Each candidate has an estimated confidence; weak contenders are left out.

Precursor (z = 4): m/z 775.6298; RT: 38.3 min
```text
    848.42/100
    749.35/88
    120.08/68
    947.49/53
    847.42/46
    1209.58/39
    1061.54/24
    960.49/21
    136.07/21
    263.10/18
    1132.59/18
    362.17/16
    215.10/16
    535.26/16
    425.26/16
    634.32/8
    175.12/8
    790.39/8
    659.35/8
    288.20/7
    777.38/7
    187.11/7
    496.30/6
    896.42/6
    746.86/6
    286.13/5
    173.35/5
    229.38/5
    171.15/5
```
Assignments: 175.12 = y1, 288.20 = y2, 425.26 = y3, 496.30 = y4, 659.35 = y5, 790.39 = y6, 847.42 = y7, 960.49 = y8, 1061.54 = y9, 1132.59 = y10, 746.86 = y14++, 896.42 = y17++, 535.26 = b5, 634.32 = b6, 749.35 = b7, 848.42 = b8, 947.49 = b9, 1209.58 = b11, 187.11 = VD-CO internal, 215.10 = VD internal, 263.10 = FD internal, 362.17 = VFD internal, 120.08 = imm F, 136.07 = imm Y
Best hit: RGSYAVDVVFDVANNSGSEATLGMYAHLR, probability 99%
Modified residues: none | Formula: C134H207N39O44S | Bonds covered: 18 of 28 | Protein: Membrane protein insertase YidC (yidC, Q9KVY4) | Location: 173-201 | Order taken from the database: R1-A5, F10-D11, A13-N15, S16-E19

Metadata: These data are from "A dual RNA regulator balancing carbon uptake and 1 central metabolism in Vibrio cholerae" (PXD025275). Organism: Vibrio cholerae O1 biovar El Tor str. N16961. Co-immunoprecipitation proteomics to identify proteins binding the small protein VcdP in Vibrio cholerae. Wild-type cells carrying an empty vector control or a SPA-tagged VcdP over-expression plasmid were pulled down with anti-FLAG antibody, in three replicates each. Recorded for this sample: material: cell lysate immunoprecipitate; genotype: wild type with SPA-tagged vcdP over-expression plasmid; treatment: anti-FLAG pull-down; medium: LB; time: mid-log phase. Protein digestion was performed with trypsin. The mass spectrometer used was Q Exactive Plus, with HCD as the fragmentation method.